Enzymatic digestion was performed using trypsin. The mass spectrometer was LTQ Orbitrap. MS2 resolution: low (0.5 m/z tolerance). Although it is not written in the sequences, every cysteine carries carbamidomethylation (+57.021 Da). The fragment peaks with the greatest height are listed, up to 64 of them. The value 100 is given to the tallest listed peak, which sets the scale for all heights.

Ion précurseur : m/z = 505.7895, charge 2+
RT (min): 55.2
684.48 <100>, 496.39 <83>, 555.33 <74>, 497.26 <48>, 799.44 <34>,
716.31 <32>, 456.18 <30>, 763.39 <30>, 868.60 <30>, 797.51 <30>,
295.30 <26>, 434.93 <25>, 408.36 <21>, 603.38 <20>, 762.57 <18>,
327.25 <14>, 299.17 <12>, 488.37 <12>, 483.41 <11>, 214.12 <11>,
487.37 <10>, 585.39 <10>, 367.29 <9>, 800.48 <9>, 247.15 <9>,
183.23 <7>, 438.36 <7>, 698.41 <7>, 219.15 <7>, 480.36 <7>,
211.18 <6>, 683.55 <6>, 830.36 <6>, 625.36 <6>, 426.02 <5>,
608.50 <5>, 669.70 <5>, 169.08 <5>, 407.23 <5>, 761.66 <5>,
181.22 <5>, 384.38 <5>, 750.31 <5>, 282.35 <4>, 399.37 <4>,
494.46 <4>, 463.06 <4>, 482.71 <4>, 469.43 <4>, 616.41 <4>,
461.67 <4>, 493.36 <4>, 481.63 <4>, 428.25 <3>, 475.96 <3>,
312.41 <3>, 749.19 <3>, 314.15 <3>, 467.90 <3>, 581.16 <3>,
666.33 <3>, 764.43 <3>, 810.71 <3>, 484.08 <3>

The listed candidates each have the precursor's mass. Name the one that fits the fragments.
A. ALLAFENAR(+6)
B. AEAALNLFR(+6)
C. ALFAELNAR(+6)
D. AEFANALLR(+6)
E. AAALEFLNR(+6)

E fits best.

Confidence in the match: almost certain, 99%
Marked peaks: 181.22: y1+, 214.12: b3+, 295.30: y2+, 327.25: b4+, 408.36: y3+, 428.25: a5+, 434.93: y7++, 438.36: b5-H2O+, 456.18: b5+, 496.39: precursor-H2O++, 555.33: y4+, 585.39: b6-H2O+, 603.38: b6+, 666.33: y5-H2O+, 684.48: y5+, 698.41: b7-H2O+, 716.31: b7+, 797.51: y6+, 868.60: y7+